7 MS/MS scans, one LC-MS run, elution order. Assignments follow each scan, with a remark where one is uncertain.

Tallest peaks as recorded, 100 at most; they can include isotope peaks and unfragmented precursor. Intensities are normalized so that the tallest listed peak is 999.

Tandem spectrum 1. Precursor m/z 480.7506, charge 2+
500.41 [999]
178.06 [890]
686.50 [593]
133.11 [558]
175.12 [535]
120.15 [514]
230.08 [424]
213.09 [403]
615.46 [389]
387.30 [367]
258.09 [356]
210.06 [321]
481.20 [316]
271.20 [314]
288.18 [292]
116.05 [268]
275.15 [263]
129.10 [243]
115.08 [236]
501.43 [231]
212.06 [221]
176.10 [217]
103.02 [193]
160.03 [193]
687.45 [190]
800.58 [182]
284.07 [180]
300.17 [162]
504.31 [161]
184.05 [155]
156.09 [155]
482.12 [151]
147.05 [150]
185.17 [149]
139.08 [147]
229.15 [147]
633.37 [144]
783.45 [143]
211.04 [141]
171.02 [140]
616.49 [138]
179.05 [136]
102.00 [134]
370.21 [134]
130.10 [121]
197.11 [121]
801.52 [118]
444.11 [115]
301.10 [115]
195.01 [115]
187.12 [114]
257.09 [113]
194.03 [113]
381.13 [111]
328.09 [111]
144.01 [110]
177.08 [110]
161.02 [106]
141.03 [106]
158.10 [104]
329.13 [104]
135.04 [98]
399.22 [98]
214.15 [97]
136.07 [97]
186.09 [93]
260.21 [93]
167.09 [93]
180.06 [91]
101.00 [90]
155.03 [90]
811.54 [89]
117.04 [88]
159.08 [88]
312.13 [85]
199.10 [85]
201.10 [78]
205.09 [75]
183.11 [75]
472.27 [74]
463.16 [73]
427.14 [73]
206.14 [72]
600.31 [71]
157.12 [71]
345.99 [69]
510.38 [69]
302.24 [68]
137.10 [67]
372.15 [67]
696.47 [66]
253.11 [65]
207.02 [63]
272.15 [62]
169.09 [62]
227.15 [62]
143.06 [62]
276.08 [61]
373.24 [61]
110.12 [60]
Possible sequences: {"C(cam)NADIVIR": 0.99}
Identified fragments: y4 at 500.41, y6 at 686.50, a1 at 133.11, y1 at 175.12, y5 at 615.46, y3 at 387.30, b2-NH3 at 258.09, y2-NH3 at 271.20, y2 at 288.18, b2 at 275.15, y4 isotope at 501.43, y6 isotope at 687.45, y7 at 800.58, y7-NH3 at 783.45, y5 isotope at 616.49, y7 isotope at 801.52, b2-H2O at 257.09, b3-H2O at 328.09, y1-NH3 at 158.10

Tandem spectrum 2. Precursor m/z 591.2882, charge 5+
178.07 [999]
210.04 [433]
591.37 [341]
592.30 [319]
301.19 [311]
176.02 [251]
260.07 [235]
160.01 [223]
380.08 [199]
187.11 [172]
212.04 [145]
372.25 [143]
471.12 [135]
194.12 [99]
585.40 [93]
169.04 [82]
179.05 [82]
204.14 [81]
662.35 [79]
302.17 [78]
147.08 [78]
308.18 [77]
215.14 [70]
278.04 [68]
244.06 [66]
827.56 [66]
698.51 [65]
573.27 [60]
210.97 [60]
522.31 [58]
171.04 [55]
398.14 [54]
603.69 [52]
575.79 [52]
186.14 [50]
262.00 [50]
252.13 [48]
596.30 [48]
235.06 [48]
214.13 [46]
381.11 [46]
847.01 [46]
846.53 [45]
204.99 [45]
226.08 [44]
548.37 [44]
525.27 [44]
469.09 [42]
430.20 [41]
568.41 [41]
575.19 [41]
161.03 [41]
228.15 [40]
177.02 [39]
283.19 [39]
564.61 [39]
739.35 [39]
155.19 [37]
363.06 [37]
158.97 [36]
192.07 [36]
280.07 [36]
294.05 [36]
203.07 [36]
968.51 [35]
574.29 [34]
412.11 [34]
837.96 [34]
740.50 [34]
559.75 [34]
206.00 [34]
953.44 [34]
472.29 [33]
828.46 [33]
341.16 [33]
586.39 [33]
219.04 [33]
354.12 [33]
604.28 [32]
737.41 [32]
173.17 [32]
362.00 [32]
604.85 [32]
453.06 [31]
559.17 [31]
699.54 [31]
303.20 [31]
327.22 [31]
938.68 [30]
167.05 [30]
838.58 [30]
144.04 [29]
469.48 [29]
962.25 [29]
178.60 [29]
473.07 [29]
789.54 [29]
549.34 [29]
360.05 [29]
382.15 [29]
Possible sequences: {"NHKEEMSQLTGQNSGD(cam)VNVEINVAPGK": 0.30, "NHKEEM(cam)SQLTGQNSGDVNVEINVAPGK": 0.15, "NHKEE(cam)MSQLTGQNSGDVNVEINVAPGK": 0.10, "something else": 0.45}
Identified fragments under the best match: y3 at 301.19, b3 at 380.08, y2-NH3 or y4++ at 187.11, y4 at 372.25, y5 at 471.12, y6 at 585.40, y2 at 204.14, y1 at 147.08, y8 at 827.56, y7 at 698.51, b2 at 252.13, b3 isotope at 381.11, y5 isotope at 472.29, y8 isotope at 828.46, y6 isotope at 586.39, y7 isotope at 699.54

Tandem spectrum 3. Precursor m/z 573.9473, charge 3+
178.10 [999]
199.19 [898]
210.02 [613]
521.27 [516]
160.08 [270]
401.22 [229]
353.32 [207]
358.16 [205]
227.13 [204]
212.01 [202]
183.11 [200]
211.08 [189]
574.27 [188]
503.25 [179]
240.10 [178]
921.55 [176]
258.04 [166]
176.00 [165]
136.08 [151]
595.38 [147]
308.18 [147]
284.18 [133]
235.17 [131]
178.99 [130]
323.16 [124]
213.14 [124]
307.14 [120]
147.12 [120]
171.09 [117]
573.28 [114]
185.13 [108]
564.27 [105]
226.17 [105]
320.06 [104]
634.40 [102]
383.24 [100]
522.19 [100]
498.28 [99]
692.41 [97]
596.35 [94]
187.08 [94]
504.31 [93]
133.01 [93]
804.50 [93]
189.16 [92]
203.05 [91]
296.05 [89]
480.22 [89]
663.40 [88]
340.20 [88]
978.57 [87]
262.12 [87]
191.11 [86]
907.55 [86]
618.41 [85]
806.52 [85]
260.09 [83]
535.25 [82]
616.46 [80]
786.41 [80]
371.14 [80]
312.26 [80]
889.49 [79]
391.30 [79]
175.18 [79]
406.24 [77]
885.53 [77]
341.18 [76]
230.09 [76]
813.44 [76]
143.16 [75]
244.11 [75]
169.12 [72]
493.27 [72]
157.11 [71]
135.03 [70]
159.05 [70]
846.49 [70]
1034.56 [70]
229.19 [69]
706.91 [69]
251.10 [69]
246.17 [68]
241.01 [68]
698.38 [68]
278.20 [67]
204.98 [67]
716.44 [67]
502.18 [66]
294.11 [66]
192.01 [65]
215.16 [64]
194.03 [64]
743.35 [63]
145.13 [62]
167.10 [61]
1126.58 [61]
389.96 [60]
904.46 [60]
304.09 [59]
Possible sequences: {"PPLTADFAEDKEVC(cam)K": 0.90}
Identified fragments: b6 at 595.38, b3 at 308.18, y2 at 307.14, y1 at 147.12, b5 at 480.22, y5 at 663.40, y8 at 978.57, y7 at 907.55, y4 at 535.25, b4-H2O at 391.30, y3 at 406.24, b8 at 813.44, y12++ at 706.91, a2 at 167.10

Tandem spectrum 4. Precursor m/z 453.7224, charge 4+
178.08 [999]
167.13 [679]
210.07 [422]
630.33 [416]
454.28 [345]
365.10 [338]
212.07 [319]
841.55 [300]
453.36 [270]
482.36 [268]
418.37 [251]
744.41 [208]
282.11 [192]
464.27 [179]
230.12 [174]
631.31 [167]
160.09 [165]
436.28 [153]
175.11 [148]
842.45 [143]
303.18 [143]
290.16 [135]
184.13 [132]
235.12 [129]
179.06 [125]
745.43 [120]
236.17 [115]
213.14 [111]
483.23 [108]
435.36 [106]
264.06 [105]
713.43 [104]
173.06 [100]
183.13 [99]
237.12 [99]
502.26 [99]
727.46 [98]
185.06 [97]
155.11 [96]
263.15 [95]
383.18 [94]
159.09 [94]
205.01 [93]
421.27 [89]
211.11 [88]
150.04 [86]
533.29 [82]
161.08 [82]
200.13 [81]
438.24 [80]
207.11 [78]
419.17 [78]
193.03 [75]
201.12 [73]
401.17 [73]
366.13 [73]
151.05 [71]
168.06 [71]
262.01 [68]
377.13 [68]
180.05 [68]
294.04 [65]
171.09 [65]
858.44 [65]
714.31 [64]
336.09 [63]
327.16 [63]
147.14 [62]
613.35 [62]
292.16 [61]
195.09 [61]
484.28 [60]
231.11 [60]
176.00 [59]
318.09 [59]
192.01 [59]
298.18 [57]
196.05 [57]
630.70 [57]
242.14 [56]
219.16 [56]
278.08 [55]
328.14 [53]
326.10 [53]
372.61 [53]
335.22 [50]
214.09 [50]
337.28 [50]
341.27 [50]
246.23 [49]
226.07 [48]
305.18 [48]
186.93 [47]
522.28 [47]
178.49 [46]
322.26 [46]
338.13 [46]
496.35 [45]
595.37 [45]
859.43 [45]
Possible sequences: {"(cam)-HSTVFDNLPNPDDRK": 0.75, "H(cam)STVFDNLPNPDDRK": 0.15}
Identified fragments under the best match: a1 at 167.13, y3++ at 210.07, y5 at 630.33, y7 at 841.55, b4 at 482.36, y3 at 418.37, y6 or b6 at 744.41, b2 at 282.11, b4-H2O at 464.27, y7 isotope at 842.45, y2 at 303.18, b4 isotope at 483.23, b3 at 383.18, y4 at 533.29, y3 isotope at 419.17, b7 at 858.44, y1 at 147.14, b1 at 195.09, b7 isotope at 859.43

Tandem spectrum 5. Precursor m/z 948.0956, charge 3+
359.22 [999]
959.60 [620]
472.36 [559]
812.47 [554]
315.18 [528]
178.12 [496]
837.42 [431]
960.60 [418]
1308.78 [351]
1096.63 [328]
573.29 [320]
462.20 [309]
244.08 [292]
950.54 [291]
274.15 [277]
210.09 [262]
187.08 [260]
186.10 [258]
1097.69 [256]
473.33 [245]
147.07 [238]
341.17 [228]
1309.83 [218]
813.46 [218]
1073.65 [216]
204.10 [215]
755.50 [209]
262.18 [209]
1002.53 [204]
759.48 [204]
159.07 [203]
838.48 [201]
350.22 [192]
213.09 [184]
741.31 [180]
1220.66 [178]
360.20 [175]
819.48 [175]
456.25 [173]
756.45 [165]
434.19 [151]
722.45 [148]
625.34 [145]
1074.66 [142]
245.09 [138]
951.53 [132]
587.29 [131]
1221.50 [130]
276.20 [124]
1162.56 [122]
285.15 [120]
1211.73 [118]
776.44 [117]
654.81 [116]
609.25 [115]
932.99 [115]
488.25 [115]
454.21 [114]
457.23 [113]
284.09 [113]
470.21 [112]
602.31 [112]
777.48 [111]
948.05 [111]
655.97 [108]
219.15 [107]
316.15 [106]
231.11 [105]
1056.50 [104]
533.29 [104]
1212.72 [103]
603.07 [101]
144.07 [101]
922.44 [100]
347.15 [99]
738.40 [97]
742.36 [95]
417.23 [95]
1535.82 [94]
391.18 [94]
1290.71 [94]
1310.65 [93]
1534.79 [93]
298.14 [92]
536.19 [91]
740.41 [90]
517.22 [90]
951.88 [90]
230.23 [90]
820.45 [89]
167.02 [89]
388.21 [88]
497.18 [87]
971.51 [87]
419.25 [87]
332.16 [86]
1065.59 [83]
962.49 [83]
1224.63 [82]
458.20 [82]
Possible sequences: {"ADQFANEWGQSGKDPN(deam)HFGPADLPDK": 0.90}
Identified fragments: y3 at 359.22, y9 at 959.60, y4 at 472.36, y8 at 812.47, b3 at 315.18, y9 isotope at 960.60, y12 at 1308.78, y10 at 1096.63, b4 at 462.20, b2 at 187.08, y10 isotope at 1097.69, y1 at 147.07, y12 isotope at 1309.83, y8 isotope at 813.46, y7 at 755.50, y2 at 262.18, y3 isotope at 360.20, y5 at 587.29, y11 at 1211.73, b7 or y14++ at 776.44, b5 at 533.29, y11 isotope at 1212.72, y7-NH3 at 738.40, b14 or y14-NH3 at 1534.79, b3-NH3 at 298.14, b8 at 962.49

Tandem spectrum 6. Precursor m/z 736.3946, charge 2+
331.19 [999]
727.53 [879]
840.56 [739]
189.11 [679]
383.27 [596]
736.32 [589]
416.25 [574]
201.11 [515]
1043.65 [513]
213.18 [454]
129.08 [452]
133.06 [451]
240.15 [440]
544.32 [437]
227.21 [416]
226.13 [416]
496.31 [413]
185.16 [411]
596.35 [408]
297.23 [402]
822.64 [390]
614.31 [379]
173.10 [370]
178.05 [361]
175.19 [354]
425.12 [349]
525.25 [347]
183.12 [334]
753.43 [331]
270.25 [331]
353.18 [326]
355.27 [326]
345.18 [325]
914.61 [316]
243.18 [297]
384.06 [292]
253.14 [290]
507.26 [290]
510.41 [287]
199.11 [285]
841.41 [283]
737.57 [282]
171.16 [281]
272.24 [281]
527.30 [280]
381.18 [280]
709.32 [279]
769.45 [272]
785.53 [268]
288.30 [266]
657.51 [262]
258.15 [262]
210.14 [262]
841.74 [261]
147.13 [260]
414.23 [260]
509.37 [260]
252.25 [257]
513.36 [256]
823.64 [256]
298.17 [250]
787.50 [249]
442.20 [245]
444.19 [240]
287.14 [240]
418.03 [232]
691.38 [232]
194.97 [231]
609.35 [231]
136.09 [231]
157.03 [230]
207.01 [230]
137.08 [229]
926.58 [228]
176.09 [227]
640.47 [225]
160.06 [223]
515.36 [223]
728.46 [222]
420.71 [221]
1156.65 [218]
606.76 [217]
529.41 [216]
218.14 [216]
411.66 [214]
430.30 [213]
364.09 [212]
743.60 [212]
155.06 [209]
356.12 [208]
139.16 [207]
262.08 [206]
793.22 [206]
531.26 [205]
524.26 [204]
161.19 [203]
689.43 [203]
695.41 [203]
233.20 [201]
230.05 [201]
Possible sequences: {"AEGSPTAILIGC(cam)LVA": 0.99}
Identified fragments: precursor-H2O++ at 727.53, b9 at 840.56, y2 at 189.11, b2 at 201.11, b3-H2O at 240.15, b7 at 614.31, a2 at 173.10, b6-H2O at 525.25, b2-H2O at 183.12, b4 at 345.18, b9 isotope at 841.41, y2-H2O at 171.16, b8-H2O at 709.32, b3 at 258.15, a5 at 414.23, b5 at 442.20, a6 at 515.36, a3 at 230.05

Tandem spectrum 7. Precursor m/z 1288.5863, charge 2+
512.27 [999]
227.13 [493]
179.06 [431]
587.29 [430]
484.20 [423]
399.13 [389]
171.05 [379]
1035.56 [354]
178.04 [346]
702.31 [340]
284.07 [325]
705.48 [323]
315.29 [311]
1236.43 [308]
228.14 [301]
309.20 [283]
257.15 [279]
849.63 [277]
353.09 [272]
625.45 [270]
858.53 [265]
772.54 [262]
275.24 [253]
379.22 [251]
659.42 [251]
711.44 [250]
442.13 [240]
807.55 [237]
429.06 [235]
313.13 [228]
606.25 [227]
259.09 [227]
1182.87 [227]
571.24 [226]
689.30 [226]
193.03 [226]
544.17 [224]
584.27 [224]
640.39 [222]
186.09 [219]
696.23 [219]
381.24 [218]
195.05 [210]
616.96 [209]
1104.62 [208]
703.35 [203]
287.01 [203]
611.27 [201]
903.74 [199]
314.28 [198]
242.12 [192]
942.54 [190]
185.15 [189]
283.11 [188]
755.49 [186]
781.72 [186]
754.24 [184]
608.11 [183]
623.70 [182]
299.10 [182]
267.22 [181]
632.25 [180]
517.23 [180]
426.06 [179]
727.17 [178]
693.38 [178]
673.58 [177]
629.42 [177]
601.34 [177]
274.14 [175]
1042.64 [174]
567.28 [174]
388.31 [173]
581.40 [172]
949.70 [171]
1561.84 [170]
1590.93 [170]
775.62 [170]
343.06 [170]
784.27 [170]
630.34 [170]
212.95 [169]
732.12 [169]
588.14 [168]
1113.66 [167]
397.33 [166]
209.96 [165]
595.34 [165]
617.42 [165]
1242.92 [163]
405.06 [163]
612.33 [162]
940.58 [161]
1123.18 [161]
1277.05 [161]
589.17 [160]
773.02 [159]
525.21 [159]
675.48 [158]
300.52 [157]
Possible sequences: {"DPEGLFLQDNIVAEFSVDENGHM": 0.98}
Identified fragments: b5 at 512.27, y5 at 587.29, b4 at 399.13, y9 at 1035.56, y6 at 702.31, b7 at 772.54, b6 at 659.42, y21++ at 1182.87, b4-H2O at 381.24, b2-H2O at 195.05, y6 isotope at 703.35, y2 at 287.01, a2 at 185.15, y14 at 1561.84, y7-NH3 at 784.27, b2 at 212.95, y5 isotope at 588.14

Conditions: The sample was digested using trypsin. The data were collected using HCD fragmentation. The fragment scans are low resolution (about ±0.5 m/z).